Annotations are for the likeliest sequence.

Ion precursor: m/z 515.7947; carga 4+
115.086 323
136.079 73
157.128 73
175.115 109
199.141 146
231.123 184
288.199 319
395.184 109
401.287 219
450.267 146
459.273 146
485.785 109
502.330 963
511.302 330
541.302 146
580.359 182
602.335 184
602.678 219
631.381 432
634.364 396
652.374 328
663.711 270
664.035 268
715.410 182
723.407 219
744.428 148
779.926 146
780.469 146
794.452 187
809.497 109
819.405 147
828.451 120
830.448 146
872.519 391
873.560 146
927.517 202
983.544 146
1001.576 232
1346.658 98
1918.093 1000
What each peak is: 288.199 -> y2 +LR; 401.287 -> y3 +L; 502.330 -> y4 +T; 631.381 -> y5 +E; 872.519 -> y8 +GAL; 1001.576 -> y9 +E; 602.335 -> y16+++; 1918.093 -> y17 +L; 663.711 -> y18+++ +A; 794.452 -> b8; 715.410 -> b14++; 779.926 -> b15++ +E; 830.448 -> b16++ +T; 983.544 -> y9-H2O; 115.086 -> a2; 511.302 -> precursor-H2O++++
Proposed sequence: AALGRPLDKHEGALETLLR
Certainty: 0.99
Other candidates: none found
Modifications: none
Monoisotopic mass: 2059.1538 Da
Backbone bonds with an ion: 10 of 18
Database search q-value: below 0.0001
Residues whose order the peaks leave open: G4-D8, K9-H10, G12-L14, L18-R19

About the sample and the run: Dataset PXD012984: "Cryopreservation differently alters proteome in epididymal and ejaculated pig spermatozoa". The sample derives from Sus scrofa domesticus. The sample: material: spermatozoa. Protease used: trypsin. Spectrometer: TripleTOF 5600.